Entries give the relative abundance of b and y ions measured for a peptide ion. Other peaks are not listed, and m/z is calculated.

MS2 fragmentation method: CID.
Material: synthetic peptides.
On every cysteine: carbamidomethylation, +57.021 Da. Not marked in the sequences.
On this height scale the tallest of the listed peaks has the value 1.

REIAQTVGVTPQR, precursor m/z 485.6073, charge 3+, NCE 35
'200.619': 0.024 y3 2+
'251.143': 0.036 y4 2+
'300.677': 0.024 y5 2+
'329.188': 0.048 y6 2+
'350.193': 0.084 b6 2+
'378.722': 0.096 y7 2+
'400.230': 0.759 y3
'428.238': 0.169 b8 2+
'429.246': 0.048 y8 2+
'470.272': 0.036 b4
'477.772': 0.217 b9 2+
'501.278': 0.265 y4
'528.296': 0.313 b10 2+
'528.793': 0.036 y10 2+
'598.331': 0.048 b5
'600.346': 0.108 y5
'640.852': 0.048 b12 2+
'657.368': 1.000 y6
'699.378': 0.145 b6
'756.436': 0.036 y7
'798.447': 0.048 b7
'855.468': 0.036 b8
'857.484': 0.012 y8

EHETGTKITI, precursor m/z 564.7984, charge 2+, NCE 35
'233.150': 1.000 y2
'267.109': 0.542 b2
'288.192': 0.083 y5 2+
'328.138': 0.083 b6 2+
'346.234': 0.125 y3
'396.151': 0.542 b3
'448.727': 0.292 b8 2+
'474.329': 0.333 y4
'497.199': 0.208 b4
'499.251': 0.833 b9 2+
'500.277': 0.750 y9 2+
'575.376': 0.125 y5
'632.398': 0.458 y6
'655.268': 0.125 b6
'733.445': 0.958 y7
'783.363': 0.208 b7
'862.488': 1.000 y8
'896.447': 0.625 b8
'997.495': 0.083 b9

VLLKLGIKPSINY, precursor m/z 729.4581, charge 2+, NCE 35
'213.160': 0.060 b2
'296.124': 0.070 y2
'326.244': 0.100 b3
'409.208': 0.020 y3
'454.339': 0.160 b4
'481.842': 0.020 b9 2+
'496.240': 0.060 y4
'525.358': 0.080 b10 2+
'566.840': 0.210 y10 2+
'567.423': 0.490 b5
'581.900': 0.050 b11 2+
'593.293': 0.510 y5
'623.382': 0.310 y11 2+
'624.444': 0.210 b6
'638.921': 0.350 b12 2+
'679.924': 0.070 y12 2+
'721.388': 0.360 y6
'737.528': 0.380 b7
'834.472': 0.170 y7
'865.623': 0.310 b8
'891.493': 1.000 y8
'962.676': 0.010 b9
'1004.578': 0.780 y9
'1049.708': 0.040 b10
'1132.672': 0.130 y10
'1162.792': 0.270 b11
'1245.757': 0.070 y11
'1276.835': 0.010 b12

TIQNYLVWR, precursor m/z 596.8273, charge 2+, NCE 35
'175.119': 0.020 y1
'215.139': 0.100 b2
'343.198': 0.070 b3
'361.198': 0.510 y2
'460.267': 0.400 y3
'489.761': 1.000 y7 2+
'546.303': 0.040 y8 2+
'573.351': 0.340 y4
'620.304': 0.130 b5
'733.388': 0.110 b6
'736.414': 0.140 y5
'832.456': 0.120 b7
'850.457': 0.340 y6
'978.516': 0.700 y7
'1018.536': 0.040 b8

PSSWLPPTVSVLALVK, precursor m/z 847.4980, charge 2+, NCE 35
'430.302': 0.020 y4
'458.203': 0.040 b4
'543.386': 0.080 y5
'562.358': 0.040 y11 2+
'571.287': 0.170 b5
'668.340': 0.020 b6
'729.487': 0.010 y7
'1026.656': 0.030 y10
'1123.708': 1.000 y11
'1236.793': 0.070 y12
'1422.872': 0.010 y13

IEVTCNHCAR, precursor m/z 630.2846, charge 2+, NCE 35
'243.134': 0.271 b2
'246.156': 0.052 y2
'329.148': 0.031 y5 2+
'342.202': 0.042 b3
'406.187': 0.146 y3
'409.163': 0.083 y6 2+
'443.250': 0.073 b4
'459.687': 0.417 y7 2+
'507.710': 0.031 b8 2+
'509.221': 1.000 y8 2+
'543.246': 0.385 y4
'573.743': 0.323 y9 2+
'603.281': 0.167 b5
'657.289': 0.396 y5
'717.324': 0.052 b6
'817.319': 0.396 y6
'854.383': 0.083 b7
'918.367': 0.479 y7
'1014.413': 0.042 b8
'1017.435': 0.240 y8
'1085.450': 0.073 b9
'1146.478': 0.010 y9

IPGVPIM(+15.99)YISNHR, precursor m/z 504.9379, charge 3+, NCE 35
'211.144': 0.067 b2
'367.234': 0.100 b4
'513.253': 0.200 y4
'573.790': 0.400 y9 2+
'577.371': 0.067 b6
'626.337': 0.033 y5
'651.835': 0.833 y11 2+
'700.361': 1.000 y12 2+
'724.406': 0.067 b7
'789.400': 0.100 y6
'887.470': 0.067 b8

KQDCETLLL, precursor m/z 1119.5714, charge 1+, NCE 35
'661.261': 0.070 b5
'748.391': 0.020 y6
'762.309': 0.050 b6
'875.393': 0.440 b7
'988.477': 1.000 b8
'991.477': 0.010 y8

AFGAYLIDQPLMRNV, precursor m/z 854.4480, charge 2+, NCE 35
'276.134': 0.020 b3
'347.171': 0.040 b4
'388.230': 0.310 y3
'429.237': 0.020 y7 2+
'510.235': 0.150 b5
'519.271': 0.230 y4
'599.834': 0.020 y10 2+
'623.319': 0.370 b6
'632.355': 0.040 y5
'681.366': 0.090 y11 2+
'716.884': 0.040 y12 2+
'729.408': 1.000 y6
'736.403': 0.510 b7
'738.887': 0.480 b13 2+
'745.395': 0.050 y13 2+
'795.909': 0.670 b14 2+
'818.929': 0.060 y14 2+
'857.466': 0.020 y7
'972.493': 0.750 y8
'979.488': 0.530 b9
'1076.541': 0.040 b10
'1085.577': 0.490 y9
'1189.625': 0.170 b11
'1198.661': 0.220 y10
'1320.666': 0.290 b12
'1361.725': 0.120 y11
'1476.767': 0.090 b13

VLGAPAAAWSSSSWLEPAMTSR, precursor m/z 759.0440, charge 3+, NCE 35
'262.151': 0.030 y2
'270.181': 0.040 b3
'283.142': 0.020 y5 2+
'331.668': 0.160 y6 2+
'341.218': 0.120 b4
'363.199': 0.090 y3
'396.189': 0.050 y7 2+
'438.271': 0.030 b5
'452.731': 0.060 y8 2+
'494.239': 0.080 y4
'509.308': 0.060 b6
'545.771': 0.070 y9 2+
'565.276': 0.070 y5
'580.345': 0.130 b7
'589.287': 0.050 y10 2+
'651.382': 0.250 b8
'662.329': 1.000 y6
'676.319': 0.070 y12 2+
'719.835': 0.210 y13 2+
'791.372': 0.650 y7
'812.875': 0.130 y14 2+
'837.462': 0.290 b9
'848.393': 0.060 y15 2+
'883.912': 0.060 y16 2+
'904.456': 0.330 y8
'919.431': 0.040 y17 2+
'924.494': 0.080 b10
'967.957': 0.220 y18 2+
'1003.475': 0.040 y19 2+
'1011.526': 0.020 b11
'1031.986': 0.270 y20 2+
'1088.528': 0.030 y21 2+
'1090.535': 0.050 y9
'1098.558': 0.050 b12
'1177.567': 0.020 y10
'1185.590': 0.090 b13
'1264.599': 0.010 y11
'1371.669': 0.100 b14
'1484.753': 0.050 b15
'1613.796': 0.070 b16